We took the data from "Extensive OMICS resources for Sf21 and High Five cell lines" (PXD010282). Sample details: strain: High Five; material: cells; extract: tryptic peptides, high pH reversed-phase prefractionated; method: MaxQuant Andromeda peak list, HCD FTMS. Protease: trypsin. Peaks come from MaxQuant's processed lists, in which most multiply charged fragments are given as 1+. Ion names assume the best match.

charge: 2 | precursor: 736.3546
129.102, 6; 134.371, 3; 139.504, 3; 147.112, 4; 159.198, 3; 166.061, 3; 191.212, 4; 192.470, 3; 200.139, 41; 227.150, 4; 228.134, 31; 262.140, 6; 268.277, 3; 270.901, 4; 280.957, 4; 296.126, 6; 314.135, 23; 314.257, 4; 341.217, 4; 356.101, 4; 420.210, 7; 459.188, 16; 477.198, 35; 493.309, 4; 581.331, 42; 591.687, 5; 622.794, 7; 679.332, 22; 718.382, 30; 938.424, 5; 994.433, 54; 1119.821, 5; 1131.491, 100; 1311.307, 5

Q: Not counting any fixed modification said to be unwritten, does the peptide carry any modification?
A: Yes. Mods: deamidation on N13.

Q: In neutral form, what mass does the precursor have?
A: The neutral mass is 1470.695 Da, from (m/z − 1.00728) × 2.

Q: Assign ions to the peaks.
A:
129.102 y1-18
147.112 y1
200.139 a2
228.134 b2
262.140 y2
341.217 b3
420.210 y4
622.794 y12^2
679.332 y13^2
994.433 y10
1131.491 y11

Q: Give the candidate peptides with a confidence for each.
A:
- NIIHGSDSVESAN(+0.98)K (0.99)

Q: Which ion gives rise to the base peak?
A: m/z 1131.491 is labelled y11, which refers to the last 11 residues (HGSDSVESANK), charge 1+.

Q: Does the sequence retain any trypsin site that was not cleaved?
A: Zero.